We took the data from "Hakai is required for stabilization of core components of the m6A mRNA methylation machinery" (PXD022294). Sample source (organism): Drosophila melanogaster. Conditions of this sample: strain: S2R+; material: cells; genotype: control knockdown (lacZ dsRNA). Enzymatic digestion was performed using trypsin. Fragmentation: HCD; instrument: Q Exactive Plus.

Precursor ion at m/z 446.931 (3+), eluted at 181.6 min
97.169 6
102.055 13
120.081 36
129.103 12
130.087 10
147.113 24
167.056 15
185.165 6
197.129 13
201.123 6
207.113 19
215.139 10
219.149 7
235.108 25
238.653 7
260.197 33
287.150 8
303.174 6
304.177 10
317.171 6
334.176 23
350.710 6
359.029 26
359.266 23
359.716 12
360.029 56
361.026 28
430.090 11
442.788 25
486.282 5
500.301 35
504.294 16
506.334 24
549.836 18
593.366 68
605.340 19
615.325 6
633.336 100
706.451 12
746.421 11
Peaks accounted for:
147.113	y1
260.197	y2
359.266	y3
506.334	y4
593.366	y5
706.451	y6
304.177	b2
504.294	b4
633.336	b5
317.171	b5^2
746.421	b6
129.103	y1-H2O
130.087	y1-NH3
287.150	b2-NH3
486.282	b4-H2O
615.325	b5-H2O
605.340	a5
201.123	internal-LS
207.113	internal-SF-CO
235.108	internal-SF
334.176	internal-SFV
102.055	imm(E)
120.081	imm(F)
Assignment: FRLSEISFVLK
Confidence: very strong, 99%
Other possibilities: nothing close
Formula: C64H103N15O16; Bonds covered: 8 of 10; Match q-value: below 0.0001; Source protein: Protein MON2 homolog (mon2, Q9VLT1); Location: 1594-1604; Taxon: Drosophila melanogaster